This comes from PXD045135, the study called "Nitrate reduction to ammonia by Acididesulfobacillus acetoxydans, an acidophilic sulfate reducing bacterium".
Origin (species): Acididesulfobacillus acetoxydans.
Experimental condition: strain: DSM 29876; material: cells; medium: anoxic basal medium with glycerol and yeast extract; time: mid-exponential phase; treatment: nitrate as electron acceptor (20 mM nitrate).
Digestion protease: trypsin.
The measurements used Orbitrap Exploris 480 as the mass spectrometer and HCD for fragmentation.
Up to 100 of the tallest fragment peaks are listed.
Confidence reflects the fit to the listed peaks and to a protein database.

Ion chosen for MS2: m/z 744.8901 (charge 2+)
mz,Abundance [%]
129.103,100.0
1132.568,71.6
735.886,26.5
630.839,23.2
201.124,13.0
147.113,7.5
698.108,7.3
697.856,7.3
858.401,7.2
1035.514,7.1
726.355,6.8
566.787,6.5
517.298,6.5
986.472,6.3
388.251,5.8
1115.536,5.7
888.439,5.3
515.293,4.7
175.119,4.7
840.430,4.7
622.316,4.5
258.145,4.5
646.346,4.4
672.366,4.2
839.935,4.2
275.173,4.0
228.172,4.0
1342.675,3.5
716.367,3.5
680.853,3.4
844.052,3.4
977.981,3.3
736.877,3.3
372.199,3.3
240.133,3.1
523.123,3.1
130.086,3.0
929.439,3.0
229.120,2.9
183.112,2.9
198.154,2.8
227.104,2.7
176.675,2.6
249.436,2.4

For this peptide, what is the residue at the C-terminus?
Lysine (K)

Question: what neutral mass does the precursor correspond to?
1487.766 Da, which is the difference m/z − 1.00728 multiplied by 2.

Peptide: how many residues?
Its length is 12 residues.

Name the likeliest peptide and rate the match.
- EVKPFNQEELQK (confidence 99%)

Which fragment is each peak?
129.103 is y1-18, 130.086 is y1-17, 147.113 is y1, 201.124 is a2, 228.172 is VK internal, 229.120 is b2, 258.145 is y2-17, 275.173 is y2, 388.251 is y3, 517.298 is y4, 566.787 is y9^2+, 622.316 is y10-17^2+, 630.839 is y10^2+, 646.346 is y5, 735.886 is parent-18^2+, 888.439 is y7, 1035.514 is y8, 1115.536 is y9-17, 1132.568 is y9, 1342.675 is b11

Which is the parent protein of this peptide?
Integrase (DEACI_0319, A0A8S0WQ76), residues 179 to 190.

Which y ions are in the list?
y1, y2, y3, y4, y5, y7, y8, y9 and y10.